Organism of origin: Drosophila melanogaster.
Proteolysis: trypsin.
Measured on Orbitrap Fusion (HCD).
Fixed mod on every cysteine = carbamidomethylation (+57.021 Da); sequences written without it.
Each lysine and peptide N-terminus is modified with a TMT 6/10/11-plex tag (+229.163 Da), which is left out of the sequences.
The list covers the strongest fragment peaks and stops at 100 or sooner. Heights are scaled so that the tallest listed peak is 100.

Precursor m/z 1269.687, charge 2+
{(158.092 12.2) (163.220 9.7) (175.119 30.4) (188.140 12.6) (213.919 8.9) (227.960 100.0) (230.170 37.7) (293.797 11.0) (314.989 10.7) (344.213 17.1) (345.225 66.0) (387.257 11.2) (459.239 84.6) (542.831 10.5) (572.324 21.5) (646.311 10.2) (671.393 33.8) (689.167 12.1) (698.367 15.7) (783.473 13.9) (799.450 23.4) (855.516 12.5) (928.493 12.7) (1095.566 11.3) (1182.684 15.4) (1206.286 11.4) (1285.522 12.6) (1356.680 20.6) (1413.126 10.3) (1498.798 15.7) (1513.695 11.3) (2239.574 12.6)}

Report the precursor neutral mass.
M = (m/z − 1.00728) × 2 = 2537.359 Da.

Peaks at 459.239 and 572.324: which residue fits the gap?
Difference 113.085, in line with leucine or isoleucine (L/I) (residue mass 113.084).

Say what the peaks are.
175.119: y1 +R, 345.225: y3 +GI, 783.473: y7, 1182.684: y11, 344.213: b1 +N, 459.239: b2 +D, 572.324: b3 +I, 671.393: b4 +V, 799.450: b5 +Q, 928.493: b6 +E, 1356.680: b10, 158.092: y1-NH3, 230.170: intact tag

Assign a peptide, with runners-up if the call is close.
NDIVQELEADQSIAPIIDGIR - very high

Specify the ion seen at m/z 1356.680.
m/z 1356.680, ion b10, the first 10 residues (NDIVQELEAD), charge 1+.

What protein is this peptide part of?
Apolipophorins (apolpp, Q9V496), residues 2479 to 2499.